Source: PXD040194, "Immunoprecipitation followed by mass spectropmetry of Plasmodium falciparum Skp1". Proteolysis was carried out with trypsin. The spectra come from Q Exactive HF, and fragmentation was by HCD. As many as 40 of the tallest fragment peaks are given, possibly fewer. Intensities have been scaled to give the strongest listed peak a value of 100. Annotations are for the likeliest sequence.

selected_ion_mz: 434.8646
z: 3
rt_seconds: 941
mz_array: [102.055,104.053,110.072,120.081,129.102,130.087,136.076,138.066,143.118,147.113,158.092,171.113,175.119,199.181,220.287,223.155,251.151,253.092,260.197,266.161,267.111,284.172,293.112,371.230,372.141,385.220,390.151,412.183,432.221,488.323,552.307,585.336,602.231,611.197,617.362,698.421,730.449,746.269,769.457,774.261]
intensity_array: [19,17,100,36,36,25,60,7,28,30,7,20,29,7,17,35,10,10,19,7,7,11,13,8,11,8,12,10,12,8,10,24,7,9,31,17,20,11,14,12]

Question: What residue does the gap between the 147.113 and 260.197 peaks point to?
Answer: With a residue mass of 113.084, leucine or isoleucine (L/I) matches the gap of 113.084.

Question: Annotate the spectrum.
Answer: {"102.06": "imm. E", "104.05": "imm. M", "110.07": "imm. H", "129.10": "y1-H2O", "130.09": "y1-NH3", "136.08": "imm. Y", "147.11": "y1", "253.09": "b2", "260.20": "y2", "371.23": "y3-H2O", "372.14": "b3-H2O", "390.15": "b3", "552.31": "y4", "602.23": "b5-H2O"}

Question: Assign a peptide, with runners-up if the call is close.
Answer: DHHETMYELK
Confidence in the match: firm, 99%
Other contenders: nothing close

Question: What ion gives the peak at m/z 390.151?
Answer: You are looking at b3 at m/z 390.151, which corresponds to the first 3 residues (DHH), charge 1+.

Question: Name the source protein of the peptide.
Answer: Eukaryotic translation initiation factor 3 subunit F, putative (PF3D7_0918300, Q8I2X0), residues 94 to 103.